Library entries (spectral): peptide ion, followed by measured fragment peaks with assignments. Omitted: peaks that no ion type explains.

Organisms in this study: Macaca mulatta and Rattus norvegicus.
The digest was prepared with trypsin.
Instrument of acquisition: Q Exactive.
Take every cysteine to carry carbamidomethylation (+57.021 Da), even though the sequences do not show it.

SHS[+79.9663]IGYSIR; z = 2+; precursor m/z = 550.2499
86.097 43 imm. L/I
110.071 34 imm. H
136.075 20 imm. Y
175.118 33 y1
197.103 16 a2
225.098 100 b2
294.119 36 b3-H3PO4
457.745 16 y8-H3PO4 2+
501.259 23 precursor-H3PO4 2+
506.730 12 y8 2+
595.318 41 y5
708.404 51 y6
777.421 89 y7-H3PO4
875.398 12 y7
Estimated probability: 0.99

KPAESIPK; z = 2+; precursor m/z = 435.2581
70.066 62 imm. P
84.045 12 imm. E-H2O
84.081 100 imm. K-NH3
86.097 30 imm. L/I
101.107 8 a1
102.055 11 imm. E
129.102 45 y1-H2O
147.112 15 y1
226.154 13 b2
244.165 40 y2
298.138 9 internal-PAE
371.210 9 y7 2+
385.171 11 internal-PAES
426.252 5 precursor-H2O 2+
426.747 9 precursor-NH3 2+
444.281 5 y4
498.254 6 internal-PAESI
626.347 13 b6
644.359 8 y6
741.412 19 y7
Estimated probability: 0.99